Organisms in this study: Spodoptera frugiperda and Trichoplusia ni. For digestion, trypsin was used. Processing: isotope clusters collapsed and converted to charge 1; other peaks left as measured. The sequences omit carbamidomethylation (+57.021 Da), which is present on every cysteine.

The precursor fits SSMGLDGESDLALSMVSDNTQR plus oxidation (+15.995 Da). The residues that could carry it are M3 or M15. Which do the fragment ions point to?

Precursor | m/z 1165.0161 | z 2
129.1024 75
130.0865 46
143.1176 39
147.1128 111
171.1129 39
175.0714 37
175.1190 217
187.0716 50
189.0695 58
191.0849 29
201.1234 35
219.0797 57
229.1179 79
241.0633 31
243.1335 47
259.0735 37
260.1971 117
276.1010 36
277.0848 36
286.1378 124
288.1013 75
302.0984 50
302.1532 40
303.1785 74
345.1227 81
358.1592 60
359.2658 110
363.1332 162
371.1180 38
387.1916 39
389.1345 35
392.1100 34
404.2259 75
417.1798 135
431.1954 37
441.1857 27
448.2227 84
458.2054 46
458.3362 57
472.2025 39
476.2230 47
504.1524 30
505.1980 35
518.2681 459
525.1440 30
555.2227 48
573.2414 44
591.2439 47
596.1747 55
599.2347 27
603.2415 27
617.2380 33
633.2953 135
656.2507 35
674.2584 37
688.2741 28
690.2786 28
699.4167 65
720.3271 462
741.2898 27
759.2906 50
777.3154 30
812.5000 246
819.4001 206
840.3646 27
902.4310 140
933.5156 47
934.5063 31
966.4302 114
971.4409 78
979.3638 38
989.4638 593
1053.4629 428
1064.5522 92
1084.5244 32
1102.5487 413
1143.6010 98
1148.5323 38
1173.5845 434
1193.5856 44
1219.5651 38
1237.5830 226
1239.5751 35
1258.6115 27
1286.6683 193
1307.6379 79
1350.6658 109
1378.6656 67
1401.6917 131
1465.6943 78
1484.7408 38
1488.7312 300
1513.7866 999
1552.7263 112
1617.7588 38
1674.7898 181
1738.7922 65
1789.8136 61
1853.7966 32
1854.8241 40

Position of the modification: M15. Written out: SSMGLDGESDLALSM[Oxidation]VSDNTQR. The fragment evidence, b4 at 363.1332, y9 at 1053.4629 and y11 at 1237.5830, agrees with M15 but not with M3.

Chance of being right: 99%
Peaks accounted for: y1 (175.1190), y2 (303.1785), y3 (404.2259), y4 (518.2681), y5 (633.2953), y6 (720.3271), y7 (819.4001), y8 (966.4302), y9 (1053.4629), y11 (1237.5830), y12 (1350.6658), y13 (1465.6943), y14 (1552.7263), y16 (1738.7922), b2 (175.0714), b4 (363.1332), b6 (591.2439), b8 (777.3154), b10 (979.3638), y8-CH4SO (902.4310), y9-CH4SO (989.4638), y10-CH4SO (1102.5487), y10-H2O (1148.5323), y11-CH4SO (1173.5845), y11-H2O (1219.5651), y12-CH4SO (1286.6683), y13-CH4SO (1401.6917), y14-CH4SO (1488.7312), y16-CH4SO (1674.7898), y17-CH4SO (1789.8136), b3-H2O (288.1013), b4-H2O (345.1227), b5-H2O (458.2054), b8-H2O (759.2906), int. SMG (276.1010), int. GLD (286.1378), int. DGE (302.0984), int. MGL (302.1532), int. MGLD (417.1798)